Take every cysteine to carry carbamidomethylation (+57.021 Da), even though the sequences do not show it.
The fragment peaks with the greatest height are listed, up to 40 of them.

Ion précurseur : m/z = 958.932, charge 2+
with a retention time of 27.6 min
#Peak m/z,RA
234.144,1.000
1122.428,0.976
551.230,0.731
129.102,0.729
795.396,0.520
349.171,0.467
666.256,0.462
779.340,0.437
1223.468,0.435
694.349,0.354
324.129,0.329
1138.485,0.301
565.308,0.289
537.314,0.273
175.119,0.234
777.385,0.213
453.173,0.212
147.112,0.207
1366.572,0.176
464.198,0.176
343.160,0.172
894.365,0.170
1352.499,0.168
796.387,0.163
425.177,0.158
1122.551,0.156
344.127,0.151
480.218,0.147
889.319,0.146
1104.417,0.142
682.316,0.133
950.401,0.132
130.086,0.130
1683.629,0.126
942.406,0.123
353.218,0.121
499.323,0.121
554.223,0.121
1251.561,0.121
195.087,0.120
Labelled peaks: 147.112 (y1 +K), 234.144 (y2 +S), 349.171 (y3 +D), 464.198 (y4 +D), 551.230 (y5 +S), 666.256 (y6 +D), 779.340 (y7 +I), 894.365 (y8 +D), 565.308 (b5), 694.349 (b6 +E), 795.396 (b7 +T), 129.102 (y1-H2O), 130.086 (y1-NH3), 353.218 (b3-H2O), 777.385 (b7-H2O), 537.314 (a5), 195.087 (int GH), 324.129 (int EGH), 344.127 (int PMD), 425.177 (int GHET), 453.173 (int EGHE)
Assignment: LKEGHETPMDIDSDDSK - firm
PTMs: none; Calculated monoisotopic mass: 1915.8469 Da; Observed mass: 1915.849 Da

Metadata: The specimen is from Homo sapiens. Sample conditions: clinical group: histologically normal; time: adult; material: CD8+ T cells; extract: basic reversed-phase peptide fractionation; method: basic reversed-phase fractionation, LTQ Orbitrap Elite; fraction: 16. Digestion: trypsin. Fragmentation by HCD.